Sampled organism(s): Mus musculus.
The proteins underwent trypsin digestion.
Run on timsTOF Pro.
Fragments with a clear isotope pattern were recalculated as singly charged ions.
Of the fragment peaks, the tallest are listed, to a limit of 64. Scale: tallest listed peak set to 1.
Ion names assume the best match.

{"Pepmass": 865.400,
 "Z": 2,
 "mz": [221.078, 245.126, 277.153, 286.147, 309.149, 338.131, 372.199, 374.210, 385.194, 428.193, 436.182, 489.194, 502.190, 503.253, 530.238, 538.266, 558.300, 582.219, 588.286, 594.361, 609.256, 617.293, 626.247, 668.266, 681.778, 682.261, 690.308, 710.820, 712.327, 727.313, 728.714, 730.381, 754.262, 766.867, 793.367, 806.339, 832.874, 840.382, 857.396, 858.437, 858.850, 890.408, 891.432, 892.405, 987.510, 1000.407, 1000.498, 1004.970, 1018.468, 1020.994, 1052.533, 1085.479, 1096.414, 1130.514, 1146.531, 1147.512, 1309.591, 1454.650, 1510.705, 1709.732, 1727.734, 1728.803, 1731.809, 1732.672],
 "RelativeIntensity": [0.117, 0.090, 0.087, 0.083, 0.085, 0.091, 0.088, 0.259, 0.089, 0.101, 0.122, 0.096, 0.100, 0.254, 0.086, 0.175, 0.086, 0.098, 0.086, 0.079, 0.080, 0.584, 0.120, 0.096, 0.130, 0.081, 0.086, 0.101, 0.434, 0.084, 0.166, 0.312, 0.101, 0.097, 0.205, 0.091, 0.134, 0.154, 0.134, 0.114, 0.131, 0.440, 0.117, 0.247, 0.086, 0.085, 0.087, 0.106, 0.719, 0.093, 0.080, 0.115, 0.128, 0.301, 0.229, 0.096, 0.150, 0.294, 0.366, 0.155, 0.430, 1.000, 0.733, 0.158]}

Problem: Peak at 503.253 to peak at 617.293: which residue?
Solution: A gap of 114.040 fits asparagine (N), residue mass 114.043.

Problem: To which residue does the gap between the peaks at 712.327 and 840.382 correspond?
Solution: The gap is 128.055, which matches glutamine (Q), residue mass 128.059.

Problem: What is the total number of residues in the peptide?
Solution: The peptide has 14 residues.

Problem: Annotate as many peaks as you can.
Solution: 374.210 y3 +AQR | 503.253 y4 +E | 617.293 y5 +N | 730.381 y6 +I | 890.408 y7 +C[Carbamidomethyl] | 1018.468 y8 +Q | 1146.531 y9 +Q | 1309.591 y10 +Y | 727.313 y12++ +GS | 277.153 b2 +YI | 712.327 b6 | 840.382 b7 +Q | 1000.407 b8 +C[Carbamidomethyl] | 286.147 y2-NH3 | 690.308 y11-NH3++ | 436.182 int(GSYQ) | 530.238 int(QQC[Carbamidomethyl]I)

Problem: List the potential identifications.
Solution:
1. YIGSYQQC[Carbamidomethyl]INEAQR | 99%